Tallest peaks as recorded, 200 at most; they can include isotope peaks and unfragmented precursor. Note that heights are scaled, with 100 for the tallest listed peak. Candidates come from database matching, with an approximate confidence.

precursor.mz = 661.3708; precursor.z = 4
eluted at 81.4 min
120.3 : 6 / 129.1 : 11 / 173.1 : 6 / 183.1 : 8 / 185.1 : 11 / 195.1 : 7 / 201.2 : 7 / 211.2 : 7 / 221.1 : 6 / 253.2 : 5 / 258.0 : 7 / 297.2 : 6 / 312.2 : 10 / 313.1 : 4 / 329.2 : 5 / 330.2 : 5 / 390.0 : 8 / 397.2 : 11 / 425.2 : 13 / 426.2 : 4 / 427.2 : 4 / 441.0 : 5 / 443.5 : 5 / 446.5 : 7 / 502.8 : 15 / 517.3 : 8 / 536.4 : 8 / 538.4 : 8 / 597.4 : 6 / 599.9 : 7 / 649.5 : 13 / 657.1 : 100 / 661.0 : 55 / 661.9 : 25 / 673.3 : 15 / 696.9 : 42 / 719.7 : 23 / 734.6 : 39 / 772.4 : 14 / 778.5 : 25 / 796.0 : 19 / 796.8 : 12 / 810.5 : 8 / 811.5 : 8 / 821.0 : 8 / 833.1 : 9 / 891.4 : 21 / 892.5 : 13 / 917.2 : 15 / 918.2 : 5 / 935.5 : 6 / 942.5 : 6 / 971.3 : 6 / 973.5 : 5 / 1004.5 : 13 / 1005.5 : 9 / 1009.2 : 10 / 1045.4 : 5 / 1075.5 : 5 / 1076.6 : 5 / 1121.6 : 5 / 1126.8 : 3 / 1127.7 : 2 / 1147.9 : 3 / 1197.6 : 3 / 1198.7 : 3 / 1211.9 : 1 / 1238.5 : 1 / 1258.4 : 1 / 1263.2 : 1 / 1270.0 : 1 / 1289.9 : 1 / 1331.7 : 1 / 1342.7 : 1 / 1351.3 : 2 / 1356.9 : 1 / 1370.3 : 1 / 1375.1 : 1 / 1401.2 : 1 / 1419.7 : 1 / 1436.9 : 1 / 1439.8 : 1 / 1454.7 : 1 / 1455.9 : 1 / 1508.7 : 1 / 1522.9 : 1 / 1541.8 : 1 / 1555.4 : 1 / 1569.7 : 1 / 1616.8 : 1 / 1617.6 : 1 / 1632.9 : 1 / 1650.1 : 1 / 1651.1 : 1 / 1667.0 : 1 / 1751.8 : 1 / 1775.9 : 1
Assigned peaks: 536.4 [y5]; 778.5 [y7]; 891.4 [y8]; 1004.5 [y9]; 502.8 [y9^2]; 1075.5 [y10]; 917.2 [y17^2]; 973.5 [y18^2]; 1009.2 [y19^2]; 673.3 [y19^3]; 696.9 [y20^3]; 734.6 [y21^3]; 772.4 [y22^3]; 796.0 [y23^3]; 258.0 [b2]; 329.2 [b3]; 810.5 [b8]; 1454.7 [b14]; 312.2 [b3-NH3]; 425.2 [b4-NH3]; 129.1 [y1-H2O or y2-H2O^2]; 538.4 [y10^2 or b5-NH3]; 649.5 [y18^3 or y6]; 657.1 [parent-H2O^4]; 426.2 [b4-NH3 isotope]; 892.5 [y8 isotope]; 1005.5 [y9 isotope]; 1455.9 [b14 isotope]
Match: QEALLAAISEKDANIALLELSSSKK
Confidence in the match: very high
Elemental formula: C115H200N30O40
Mass error: +0.1 ppm
Explained intensity: 56%
Cleavages seen: 13 of 24
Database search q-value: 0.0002
Protein's organism: Mus musculus

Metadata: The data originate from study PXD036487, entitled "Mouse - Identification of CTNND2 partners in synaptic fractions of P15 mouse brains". The sample is from Mus musculus. The sample was digested using trypsin. Instrument: Orbitrap Fusion (fragmentation by HCD). Fragments were measured at unit resolution, so match them within 0.5 m/z.